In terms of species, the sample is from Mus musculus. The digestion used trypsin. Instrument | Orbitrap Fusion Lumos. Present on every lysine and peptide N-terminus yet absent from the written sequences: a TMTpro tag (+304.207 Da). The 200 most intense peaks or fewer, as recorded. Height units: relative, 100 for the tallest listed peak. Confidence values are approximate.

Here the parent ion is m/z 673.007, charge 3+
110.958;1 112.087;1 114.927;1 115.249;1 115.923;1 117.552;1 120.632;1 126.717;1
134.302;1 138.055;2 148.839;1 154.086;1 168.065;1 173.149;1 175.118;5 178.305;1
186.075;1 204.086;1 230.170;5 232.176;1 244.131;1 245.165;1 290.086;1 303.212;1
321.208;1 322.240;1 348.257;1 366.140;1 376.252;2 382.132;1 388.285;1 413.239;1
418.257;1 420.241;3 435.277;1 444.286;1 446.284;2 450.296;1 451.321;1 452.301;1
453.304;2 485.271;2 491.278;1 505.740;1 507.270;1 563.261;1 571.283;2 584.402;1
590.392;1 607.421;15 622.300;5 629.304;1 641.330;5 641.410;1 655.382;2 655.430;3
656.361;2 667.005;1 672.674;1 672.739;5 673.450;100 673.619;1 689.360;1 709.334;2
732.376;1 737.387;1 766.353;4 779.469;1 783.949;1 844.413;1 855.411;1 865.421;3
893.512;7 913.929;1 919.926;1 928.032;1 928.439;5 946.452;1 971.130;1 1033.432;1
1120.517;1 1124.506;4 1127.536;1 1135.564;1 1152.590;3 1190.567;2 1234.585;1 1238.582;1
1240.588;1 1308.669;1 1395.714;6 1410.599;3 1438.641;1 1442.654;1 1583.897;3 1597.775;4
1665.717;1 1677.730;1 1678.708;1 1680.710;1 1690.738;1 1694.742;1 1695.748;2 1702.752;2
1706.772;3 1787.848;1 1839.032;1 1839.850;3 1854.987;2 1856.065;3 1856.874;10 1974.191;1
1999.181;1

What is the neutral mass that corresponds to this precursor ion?
First m/z − 1.00728, then × 3: 2015.999 Da.

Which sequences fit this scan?
DSDSGVGSDNGDKR, 0.99

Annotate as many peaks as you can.
175.118 -> y1; 607.421 -> y2; 779.469 -> y4; 893.512 -> y5; 1152.590 -> y8; 1395.714 -> y11; 1597.775 -> y13; 420.241 -> b1; 507.270 -> b2; 622.300 -> b3; 709.334 -> b4; 766.353 -> b5; 865.421 -> b6; 1124.506 -> b9; 1410.599 -> b12; 590.392 -> y2-NH3; 1135.564 -> y8-NH3; 689.360 -> y11-H2O++; 667.005 -> p-H2O+++; 244.131 -> internal SGV; 112.087 -> Imm-R-NH3

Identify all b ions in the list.
b1, b2, b3, b4, b5, b6, b9 and b12.